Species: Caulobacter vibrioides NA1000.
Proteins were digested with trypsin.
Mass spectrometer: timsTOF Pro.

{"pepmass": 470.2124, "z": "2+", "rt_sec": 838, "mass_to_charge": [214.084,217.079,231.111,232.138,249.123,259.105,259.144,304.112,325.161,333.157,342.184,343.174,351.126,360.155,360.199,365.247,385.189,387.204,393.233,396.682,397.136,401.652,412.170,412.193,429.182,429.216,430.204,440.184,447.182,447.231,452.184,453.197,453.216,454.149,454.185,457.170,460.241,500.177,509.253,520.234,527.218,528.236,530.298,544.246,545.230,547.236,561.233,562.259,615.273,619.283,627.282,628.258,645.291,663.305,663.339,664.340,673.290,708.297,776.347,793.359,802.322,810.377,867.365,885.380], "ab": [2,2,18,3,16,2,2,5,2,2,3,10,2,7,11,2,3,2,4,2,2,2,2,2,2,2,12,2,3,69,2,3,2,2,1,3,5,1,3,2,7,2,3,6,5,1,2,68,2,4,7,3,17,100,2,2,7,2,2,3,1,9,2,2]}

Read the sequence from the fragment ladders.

A precursor at m/z 470.2124 with charge 2+ means a neutral mass of 938.410 Da.

y series read C-terminus first; origin at water plus a proton (19.018):
y2 232.138: +213.120 = a gap that fits G + R, or N + V (order open)
y3 360.199: +128.061 = Q
y4 447.231: +87.032 = S
y5 562.259: +115.028 = D
y6 663.305: +101.046 = T
y7 810.377: +147.072 = F
From the end of the y ladder to the whole peptide (MH+): 129.04 = E

Putting the steps together: EFTDSQ<gap 213.120>. This is not a full sequence.

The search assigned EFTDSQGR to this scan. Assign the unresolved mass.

213.120: GR, 213.123 by calculation
Its calculated mass is 938.409 Da, and the precursor gives 938.410.

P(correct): 99%
Explained peaks: 663.305 y6, 447.231 y4, 562.259 y5, 645.291 y6-H2O, 249.123 a2, 430.204 y4-NH3, 360.199 y3, 343.174 y3-NH3, 810.377 y7, 360.155 b3-H2O, 544.246 y5-H2O, 545.230 y5-NH3, 304.112 int(TDS), 232.138 y2, 429.216 y4-H2O, 396.682 y7-H2O²⁺, 259.105 b2-H2O